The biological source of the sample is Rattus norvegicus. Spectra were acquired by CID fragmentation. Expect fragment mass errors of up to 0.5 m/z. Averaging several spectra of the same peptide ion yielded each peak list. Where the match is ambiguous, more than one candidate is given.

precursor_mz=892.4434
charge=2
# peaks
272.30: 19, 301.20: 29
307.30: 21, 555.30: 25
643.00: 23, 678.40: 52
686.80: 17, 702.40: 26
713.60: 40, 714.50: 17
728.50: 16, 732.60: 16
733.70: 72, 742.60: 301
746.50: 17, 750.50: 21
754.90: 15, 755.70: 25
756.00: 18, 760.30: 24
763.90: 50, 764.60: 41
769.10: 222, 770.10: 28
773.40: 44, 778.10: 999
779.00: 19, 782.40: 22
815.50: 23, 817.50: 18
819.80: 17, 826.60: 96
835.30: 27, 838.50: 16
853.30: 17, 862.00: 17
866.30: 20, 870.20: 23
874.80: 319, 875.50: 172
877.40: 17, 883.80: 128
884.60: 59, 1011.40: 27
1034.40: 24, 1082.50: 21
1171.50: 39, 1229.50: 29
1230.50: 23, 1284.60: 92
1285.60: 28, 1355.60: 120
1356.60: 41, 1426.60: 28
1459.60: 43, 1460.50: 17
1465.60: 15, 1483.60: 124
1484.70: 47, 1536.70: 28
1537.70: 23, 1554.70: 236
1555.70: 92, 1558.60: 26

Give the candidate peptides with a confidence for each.
KPVTEFATC(cam)HLAQAPN [0.99]

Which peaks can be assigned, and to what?
y(3) 301.20; y(7) 750.50; y(9) 1011.40; y(10) 1082.50; y(11) 1229.50; y(13) 1459.60; y(14) 1558.60; b(5) 555.30; b(6) 702.40; b(7) 773.40; b(9) 1034.40; b(10) 1171.50; b(11) 1284.60; b(12) 1355.60; b(13) 1483.60; b(13)^2 742.60; b(14) 1554.70; b(14)^2 778.10; b(15)^2 826.60; b(3)-H2O 307.30; b(14)-H2O 1536.70; y(11) 13C 1230.50; b(11) 13C 1285.60; b(12) 13C 1356.60; y(13) 13C 1460.50; b(13) 13C 1484.70; b(14) 13C 1555.70

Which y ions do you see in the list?
y3, y7, y9, y10, y11, y13 and y14.

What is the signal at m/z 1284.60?
m/z 1284.60 represents b(11), namely the first 11 residues (KPVTEFATCHL), charge 1+.